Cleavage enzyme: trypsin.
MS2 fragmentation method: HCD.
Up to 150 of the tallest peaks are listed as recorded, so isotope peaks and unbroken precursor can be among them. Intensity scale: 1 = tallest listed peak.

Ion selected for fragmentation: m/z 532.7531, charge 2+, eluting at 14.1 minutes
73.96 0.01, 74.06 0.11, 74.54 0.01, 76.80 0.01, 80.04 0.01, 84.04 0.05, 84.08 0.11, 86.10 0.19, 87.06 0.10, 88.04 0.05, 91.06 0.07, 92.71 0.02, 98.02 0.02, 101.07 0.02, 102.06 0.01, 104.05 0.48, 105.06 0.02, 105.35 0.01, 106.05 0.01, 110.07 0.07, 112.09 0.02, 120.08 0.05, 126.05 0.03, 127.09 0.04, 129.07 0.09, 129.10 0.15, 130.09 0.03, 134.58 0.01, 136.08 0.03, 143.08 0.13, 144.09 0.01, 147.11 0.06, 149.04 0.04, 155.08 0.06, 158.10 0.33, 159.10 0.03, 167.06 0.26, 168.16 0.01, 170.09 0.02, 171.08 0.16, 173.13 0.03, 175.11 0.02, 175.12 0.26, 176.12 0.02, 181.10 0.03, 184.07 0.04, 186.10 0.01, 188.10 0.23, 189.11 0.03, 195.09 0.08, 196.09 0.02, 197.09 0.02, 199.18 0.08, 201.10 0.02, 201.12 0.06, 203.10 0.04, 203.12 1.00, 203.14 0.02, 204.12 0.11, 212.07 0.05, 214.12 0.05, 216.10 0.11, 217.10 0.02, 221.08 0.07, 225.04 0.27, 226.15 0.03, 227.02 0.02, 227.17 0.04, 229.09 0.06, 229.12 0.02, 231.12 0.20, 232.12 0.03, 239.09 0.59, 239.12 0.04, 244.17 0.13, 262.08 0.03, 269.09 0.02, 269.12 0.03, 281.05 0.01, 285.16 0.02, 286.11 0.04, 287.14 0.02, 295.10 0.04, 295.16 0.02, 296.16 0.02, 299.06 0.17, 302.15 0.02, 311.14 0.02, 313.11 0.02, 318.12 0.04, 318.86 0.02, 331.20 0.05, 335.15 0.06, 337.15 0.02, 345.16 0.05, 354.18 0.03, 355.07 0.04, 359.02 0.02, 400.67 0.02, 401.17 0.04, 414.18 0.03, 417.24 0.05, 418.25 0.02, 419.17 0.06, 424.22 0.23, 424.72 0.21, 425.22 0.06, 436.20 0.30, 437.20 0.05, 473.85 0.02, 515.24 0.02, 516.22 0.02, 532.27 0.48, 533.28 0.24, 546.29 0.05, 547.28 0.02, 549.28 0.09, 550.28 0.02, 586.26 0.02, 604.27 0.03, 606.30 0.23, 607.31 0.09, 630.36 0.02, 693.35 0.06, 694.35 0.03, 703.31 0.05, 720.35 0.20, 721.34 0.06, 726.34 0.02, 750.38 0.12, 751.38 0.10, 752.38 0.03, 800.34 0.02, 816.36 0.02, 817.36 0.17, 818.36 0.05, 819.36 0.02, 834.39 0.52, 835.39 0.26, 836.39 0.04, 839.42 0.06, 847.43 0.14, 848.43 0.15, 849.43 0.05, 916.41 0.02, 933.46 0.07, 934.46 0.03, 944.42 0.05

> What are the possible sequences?
1) MVNNGITC[+57.0215]R | 0.99

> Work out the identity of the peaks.
a2 203.12, y7 834.39, Imm-M 104.05, y3 436.20, y7 13C 835.39, y1 175.12, y5 606.30, b2 231.12, y6 720.35, Imm-L/I 86.10, y7-NH3 817.36, Imm-T 74.06, a2 13C 204.12, Imm-N 87.06, y4 549.28, y5 13C 607.31, y8 933.46, int. NN 229.09, y6 13C 721.34, y2 335.15, y3-NH3 419.17, y6-NH3 703.31, b3 345.16, y7-NH3 13C 818.36, int. VN 214.12, y3 13C 437.20, int. NNG 286.11, y2-NH3 318.12, y7 13C2 836.39, b2 13C 232.12, int. TC[+57.0215] 262.08, int. NN-CO 201.10, y1 13C 176.12, y7-NH3 13C2 819.36, b5 516.22, int. NGI 285.16, Imm-M 13C 105.06, Imm-R-NH3 112.09

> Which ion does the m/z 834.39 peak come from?
mz=834.39; ion=y7; description=the last 7 residues (NNGITCR), charge 1+

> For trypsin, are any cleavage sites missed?
None present.

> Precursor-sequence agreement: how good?
m/z (calc) = 532.7524; error = +1.3 ppm.